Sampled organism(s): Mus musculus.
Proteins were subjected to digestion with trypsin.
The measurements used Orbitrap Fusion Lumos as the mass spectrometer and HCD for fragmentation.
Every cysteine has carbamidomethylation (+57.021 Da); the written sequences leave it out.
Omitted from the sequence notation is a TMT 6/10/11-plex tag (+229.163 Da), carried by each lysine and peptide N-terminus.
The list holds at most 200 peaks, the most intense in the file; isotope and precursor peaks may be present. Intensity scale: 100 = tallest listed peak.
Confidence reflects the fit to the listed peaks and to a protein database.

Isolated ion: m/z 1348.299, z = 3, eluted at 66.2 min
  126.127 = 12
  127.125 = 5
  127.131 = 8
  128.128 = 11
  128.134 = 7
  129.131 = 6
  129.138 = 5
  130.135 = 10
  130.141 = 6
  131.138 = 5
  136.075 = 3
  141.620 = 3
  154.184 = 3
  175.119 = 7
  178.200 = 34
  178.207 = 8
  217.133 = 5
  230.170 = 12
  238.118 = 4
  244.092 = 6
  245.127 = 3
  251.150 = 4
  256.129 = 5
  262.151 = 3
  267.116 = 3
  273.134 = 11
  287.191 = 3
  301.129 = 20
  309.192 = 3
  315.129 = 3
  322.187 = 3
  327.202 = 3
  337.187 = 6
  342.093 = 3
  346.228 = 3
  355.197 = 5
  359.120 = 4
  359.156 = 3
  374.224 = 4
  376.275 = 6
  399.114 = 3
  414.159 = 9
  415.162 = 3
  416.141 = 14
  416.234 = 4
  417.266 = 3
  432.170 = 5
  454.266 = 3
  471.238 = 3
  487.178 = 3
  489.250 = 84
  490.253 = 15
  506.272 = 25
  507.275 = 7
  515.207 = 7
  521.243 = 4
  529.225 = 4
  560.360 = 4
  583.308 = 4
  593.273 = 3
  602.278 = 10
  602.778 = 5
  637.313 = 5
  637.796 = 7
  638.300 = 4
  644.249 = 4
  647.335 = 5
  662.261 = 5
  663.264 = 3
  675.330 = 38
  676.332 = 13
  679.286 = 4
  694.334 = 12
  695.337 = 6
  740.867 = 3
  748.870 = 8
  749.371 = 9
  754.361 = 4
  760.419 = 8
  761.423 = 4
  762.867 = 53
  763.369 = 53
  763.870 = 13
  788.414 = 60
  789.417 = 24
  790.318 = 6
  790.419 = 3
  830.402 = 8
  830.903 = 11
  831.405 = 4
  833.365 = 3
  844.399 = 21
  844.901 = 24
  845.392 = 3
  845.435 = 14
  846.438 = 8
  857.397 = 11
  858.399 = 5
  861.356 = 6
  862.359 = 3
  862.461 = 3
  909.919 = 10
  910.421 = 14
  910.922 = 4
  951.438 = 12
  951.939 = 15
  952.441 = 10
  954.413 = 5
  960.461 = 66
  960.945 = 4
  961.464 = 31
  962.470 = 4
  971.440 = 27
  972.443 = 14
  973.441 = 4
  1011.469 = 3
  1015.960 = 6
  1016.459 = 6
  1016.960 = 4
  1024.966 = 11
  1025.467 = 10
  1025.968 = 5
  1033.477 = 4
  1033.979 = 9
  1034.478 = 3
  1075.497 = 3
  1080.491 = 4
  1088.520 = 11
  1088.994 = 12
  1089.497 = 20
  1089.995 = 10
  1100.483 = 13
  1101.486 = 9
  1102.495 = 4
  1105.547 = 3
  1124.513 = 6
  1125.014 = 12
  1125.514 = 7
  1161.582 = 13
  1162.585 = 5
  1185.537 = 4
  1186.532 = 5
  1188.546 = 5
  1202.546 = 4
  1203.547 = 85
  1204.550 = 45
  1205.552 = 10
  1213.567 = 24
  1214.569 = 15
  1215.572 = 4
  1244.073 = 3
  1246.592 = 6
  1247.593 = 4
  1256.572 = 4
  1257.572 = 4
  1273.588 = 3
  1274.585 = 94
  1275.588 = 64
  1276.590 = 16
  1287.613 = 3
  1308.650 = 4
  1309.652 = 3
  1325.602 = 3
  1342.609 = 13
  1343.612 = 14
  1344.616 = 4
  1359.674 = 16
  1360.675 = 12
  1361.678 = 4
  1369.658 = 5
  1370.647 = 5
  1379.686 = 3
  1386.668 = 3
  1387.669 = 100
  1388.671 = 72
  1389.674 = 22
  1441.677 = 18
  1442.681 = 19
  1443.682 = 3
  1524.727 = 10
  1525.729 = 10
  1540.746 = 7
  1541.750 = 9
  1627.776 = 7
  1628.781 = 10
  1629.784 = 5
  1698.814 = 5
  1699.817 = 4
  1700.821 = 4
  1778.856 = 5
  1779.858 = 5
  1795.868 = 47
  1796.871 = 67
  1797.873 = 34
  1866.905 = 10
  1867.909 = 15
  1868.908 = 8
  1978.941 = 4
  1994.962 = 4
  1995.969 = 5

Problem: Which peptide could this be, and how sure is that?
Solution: GSDWLGDQDAIHYMTEQAPASVVELENYGMPFSR, probability 99%

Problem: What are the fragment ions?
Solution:
126.127  tag reporter
127.125  tag reporter
127.131  tag reporter
128.128  tag reporter
128.134  tag reporter
129.131  tag reporter
129.138  tag reporter
130.135  tag reporter
130.141  tag reporter
131.138  tag reporter
136.075  Imm-Y
175.119  y(1)
230.170  intact tag
238.118  internal PAS-H2O
244.092  internal DQ
245.127  y(2)-NH3
251.150  internal IH
256.129  internal PAS
262.151  y(2)
273.134  internal HY-CO
287.191  b(1)
301.129  internal HY
315.129  internal QDA
322.187  internal AIH
346.228  a(2)
355.197  internal PASV
359.120  internal DQD
359.156  internal TEQ
374.224  b(2)
416.141  internal GDQD
432.170  internal HYM
454.266  internal PASVV
471.238  b(3)-H2O
489.250  b(3)
490.253  b(3) M+1
506.272  y(4)
507.275  y(4) M+1
583.308  internal PASVVE
637.313  y(5)
647.335  a(4)
675.330  b(4)
676.332  b(4) M+1
694.334  y(6)
695.337  y(6) M+1
754.361  b(12)-NH3 2+
760.419  a(5)
761.423  a(5) M+1
762.867  b(12) 2+
763.369  b(12) 2+ M+1
763.870  b(12) 2+ M+2
788.414  b(5)
789.417  b(5) M+1
790.419  b(5) M+2
844.399  b(13) 2+
844.901  b(13) 2+ M+1
845.435  b(6)
846.438  b(6) M+1
857.397  y(7)
858.399  y(7) M+1
909.919  b(14) 2+
910.421  b(14) 2+ M+1
910.922  b(14) 2+ M+2
951.438  b(15)-H2O 2+
951.939  b(15)-H2O 2+ M+1
952.441  b(15)-H2O 2+ M+2
954.413  y(8)-NH3
960.461  b(7)
961.464  b(7) M+1
962.470  b(7) M+2
971.440  y(8)
972.443  y(8) M+1
973.441  y(8) M+2
1015.960  b(16)-H2O 2+
1016.459  b(16)-H2O 2+ M+1
1016.960  b(16)-H2O 2+ M+2
1024.966  b(16) 2+
1025.467  b(16) 2+ M+1
1025.968  b(16) 2+ M+2
1088.520  b(8)
1088.994  b(17) 2+
1089.497  b(17) 2+ M+1
1089.995  b(17) 2+ M+2
1100.483  y(9)
1101.486  y(9) M+1
1102.495  y(9) M+2
1124.513  b(18) 2+
1125.014  b(18) 2+ M+1
1125.514  b(18) 2+ M+2
1185.537  b(9)-H2O
1186.532  b(9)-H2O M+1
1203.547  b(9)
1204.550  b(9) M+1
1205.552  b(9) M+2
1213.567  y(10)
1214.569  y(10) M+1
1215.572  y(10) M+2
1246.592  a(10)
1247.593  a(10) M+1
1256.572  b(10)-H2O
1257.572  b(10)-H2O M+1
1274.585  b(10)
1275.588  b(10) M+1
1276.590  b(10) M+2
1342.609  y(11)
1343.612  y(11) M+1
1344.616  y(11) M+2
1359.674  a(11)
1360.675  a(11) M+1
1361.678  a(11) M+2
1369.658  b(11)-H2O
1370.647  b(11)-NH3
1387.669  b(11)
1388.671  b(11) M+1
1389.674  b(11) M+2
1441.677  y(12)
1442.681  y(12) M+1
1443.682  y(12) M+2
1524.727  b(12)
1525.729  b(12) M+1
1540.746  y(13)
1541.750  y(13) M+1
1627.776  y(14)
1628.781  y(14) M+1
1629.784  y(14) M+2
1698.814  y(15)
1699.817  y(15) M+1
1700.821  y(15) M+2
1778.856  y(16)-NH3
1779.858  y(16)-NH3 M+1
1795.868  y(16)
1796.871  y(16) M+1
1797.873  y(16) M+2
1866.905  y(17)
1867.909  y(17) M+1
1868.908  y(17) M+2
1994.962  y(18)
1995.969  y(18) M+1